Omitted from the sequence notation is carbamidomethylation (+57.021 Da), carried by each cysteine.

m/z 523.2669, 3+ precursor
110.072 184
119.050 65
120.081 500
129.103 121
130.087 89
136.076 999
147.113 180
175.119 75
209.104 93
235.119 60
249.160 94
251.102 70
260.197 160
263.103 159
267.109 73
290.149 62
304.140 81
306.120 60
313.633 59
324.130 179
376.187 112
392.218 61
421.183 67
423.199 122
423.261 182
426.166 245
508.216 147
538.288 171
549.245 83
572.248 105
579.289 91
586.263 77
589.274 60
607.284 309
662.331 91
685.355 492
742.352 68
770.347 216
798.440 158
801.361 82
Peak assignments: 110.07 = H immonium | 120.08 = F immonium | 129.10 = y1-H2O | 130.09 = y1-NH3 | 136.08 = Y immonium | 147.11 = y1 | 209.10 = internal-HA | 235.12 = internal-PH | 260.20 = y2 | 263.10 = internal-FD | 324.13 = internal-HAD | 376.19 = internal-IFD | 421.18 = internal-PHAD | 423.20 = internal-HADV | 423.26 = y3 | 426.17 = internal-FDY | 508.22 = b5 | 538.29 = y4 | 579.29 = a6 | 589.27 = b6-H2O | 607.28 = b6 | 685.36 = y5 | 742.35 = a7 | 770.35 = b7 | 798.44 = y6
Sequence: SPHADVYIFDYLK
Chance of being right: 99%
Mods: none
Error: +4.5 ppm
Matched intensity: 82%
Cleavages seen: 8 of 12
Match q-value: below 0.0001
Neutral mass: 1566.779 Da

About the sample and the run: Digestion protease: trypsin. MS/MS fragmentation: HCD.